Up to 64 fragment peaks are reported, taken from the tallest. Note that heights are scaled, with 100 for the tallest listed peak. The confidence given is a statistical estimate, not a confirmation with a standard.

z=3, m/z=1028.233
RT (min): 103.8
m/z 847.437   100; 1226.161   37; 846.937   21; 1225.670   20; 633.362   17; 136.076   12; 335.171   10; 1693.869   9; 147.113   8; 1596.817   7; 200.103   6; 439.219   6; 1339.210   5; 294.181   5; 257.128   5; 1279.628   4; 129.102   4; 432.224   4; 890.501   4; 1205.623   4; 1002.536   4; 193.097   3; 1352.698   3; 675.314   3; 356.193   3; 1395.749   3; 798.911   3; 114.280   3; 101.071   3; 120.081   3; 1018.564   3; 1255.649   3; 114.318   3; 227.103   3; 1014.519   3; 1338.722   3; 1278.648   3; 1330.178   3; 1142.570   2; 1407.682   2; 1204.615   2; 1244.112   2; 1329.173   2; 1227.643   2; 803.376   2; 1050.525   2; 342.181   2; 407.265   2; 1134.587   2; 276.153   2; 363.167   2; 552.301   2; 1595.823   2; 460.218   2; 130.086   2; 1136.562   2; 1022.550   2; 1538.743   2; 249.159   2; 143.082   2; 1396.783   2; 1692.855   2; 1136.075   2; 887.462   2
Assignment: IVRITW[Dioxidation]SNPPAQGARIVAATLSDPELFK [very low]
Identified fragments:
mz,ion
101.071,Q immonium
120.081,F immonium
129.102,y1-18
130.086,y1-17
147.113,y1
294.181,y2
407.265,y3
633.362,y5
1002.536,b8
1022.550,precursor-17(3+)
1225.670,b23(2+)
1330.178,b25-17(2+)
1338.722,b25(2+)
1395.749,b12

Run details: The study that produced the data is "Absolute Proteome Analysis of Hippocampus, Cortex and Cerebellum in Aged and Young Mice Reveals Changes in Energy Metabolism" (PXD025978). The specimen is from Mus musculus. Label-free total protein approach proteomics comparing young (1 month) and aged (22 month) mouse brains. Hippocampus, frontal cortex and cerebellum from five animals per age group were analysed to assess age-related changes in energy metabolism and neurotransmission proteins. Sample conditions: strain: C57BL/10J; extract: SDS lysate, MED FASP LysC and trypsin digest. The digesting enzyme was trypsin. Data were collected with HCD fragmentation on Q Exactive HF.